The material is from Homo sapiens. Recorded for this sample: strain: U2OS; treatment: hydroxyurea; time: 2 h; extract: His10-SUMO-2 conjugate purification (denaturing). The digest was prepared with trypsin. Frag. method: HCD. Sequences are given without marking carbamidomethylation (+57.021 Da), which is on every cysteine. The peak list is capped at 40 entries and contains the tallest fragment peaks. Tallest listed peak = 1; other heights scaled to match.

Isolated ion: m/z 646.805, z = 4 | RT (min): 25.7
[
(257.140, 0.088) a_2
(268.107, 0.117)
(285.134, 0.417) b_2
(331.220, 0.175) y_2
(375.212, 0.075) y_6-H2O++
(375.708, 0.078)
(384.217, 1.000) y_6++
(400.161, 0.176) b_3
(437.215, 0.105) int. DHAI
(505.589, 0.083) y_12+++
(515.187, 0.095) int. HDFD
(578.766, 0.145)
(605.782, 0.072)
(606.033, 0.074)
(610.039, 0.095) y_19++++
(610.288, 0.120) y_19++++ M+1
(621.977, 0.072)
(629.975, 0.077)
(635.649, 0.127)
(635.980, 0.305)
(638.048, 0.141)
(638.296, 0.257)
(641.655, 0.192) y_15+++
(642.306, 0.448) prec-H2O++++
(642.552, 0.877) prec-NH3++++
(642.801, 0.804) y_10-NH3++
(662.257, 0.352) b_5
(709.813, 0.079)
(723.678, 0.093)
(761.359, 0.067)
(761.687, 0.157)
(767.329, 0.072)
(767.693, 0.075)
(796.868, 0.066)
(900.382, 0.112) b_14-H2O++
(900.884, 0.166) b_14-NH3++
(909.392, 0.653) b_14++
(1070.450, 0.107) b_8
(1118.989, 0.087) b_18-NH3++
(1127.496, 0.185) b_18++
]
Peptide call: FHDFDHRDRGQYQDHAIDRR
Match confidence: fairly high
Theoretical neutral mass: 2583.1864 Da
Share of listed intensity explained: 76%
Species: Homo sapiens
Precursor neutral mass: 2583.191 Da
Order not shown by the fragments: F4-D5, H6-D8, R9-D14, H15-D18